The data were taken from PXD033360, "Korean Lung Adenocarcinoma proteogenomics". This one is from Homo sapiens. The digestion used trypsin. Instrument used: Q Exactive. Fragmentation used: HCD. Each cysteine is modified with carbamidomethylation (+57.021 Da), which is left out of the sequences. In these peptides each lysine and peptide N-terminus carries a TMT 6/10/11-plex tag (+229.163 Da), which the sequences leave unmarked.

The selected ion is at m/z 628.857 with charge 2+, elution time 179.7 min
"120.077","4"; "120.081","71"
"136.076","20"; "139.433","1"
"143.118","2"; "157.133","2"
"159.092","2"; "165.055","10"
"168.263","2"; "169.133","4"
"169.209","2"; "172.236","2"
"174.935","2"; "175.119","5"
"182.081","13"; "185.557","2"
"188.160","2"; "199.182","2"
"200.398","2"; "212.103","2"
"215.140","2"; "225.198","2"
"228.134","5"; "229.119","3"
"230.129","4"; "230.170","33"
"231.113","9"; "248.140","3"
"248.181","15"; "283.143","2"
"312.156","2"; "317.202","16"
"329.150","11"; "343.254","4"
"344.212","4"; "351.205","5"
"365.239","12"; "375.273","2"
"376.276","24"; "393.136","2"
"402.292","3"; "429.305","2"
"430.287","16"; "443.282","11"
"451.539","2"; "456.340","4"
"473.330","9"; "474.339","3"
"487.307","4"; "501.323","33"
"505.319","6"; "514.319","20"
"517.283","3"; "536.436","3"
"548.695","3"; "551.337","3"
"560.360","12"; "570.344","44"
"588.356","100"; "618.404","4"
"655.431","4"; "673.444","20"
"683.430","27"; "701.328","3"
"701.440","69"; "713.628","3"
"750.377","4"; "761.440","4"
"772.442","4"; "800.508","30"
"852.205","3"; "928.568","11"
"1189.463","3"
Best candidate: SLASIVQFY 99%
Mods: only the fixed ones | Chemical formula: C57[13C]4H94N11[15N]O16 | Backbone bonds with an ion: 8 of 8 | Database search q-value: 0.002 | Species: Homo sapiens | Measured neutral mass: 1255.699 Da | Specificity: one end was not made by the enzyme | Order not shown by the fragments: none
Peak labels: [(120.081, "immonium F"), (136.076, "immonium Y"), (182.081, "y1+"), (228.134, "int. VQ"), (230.170, "intact tag"), (317.202, "b1+"), (329.150, "y2+"), (402.292, "a2+"), (430.287, "b2+"), (473.330, "a3+"), (501.323, "b3+"), (560.360, "a4+"), (570.344, "b4-H2O+"), (588.356, "b4+"), (673.444, "a5+"), (683.430, "b5-H2O+"), (701.440, "b5+"), (800.508, "b6+"), (928.568, "b7+")]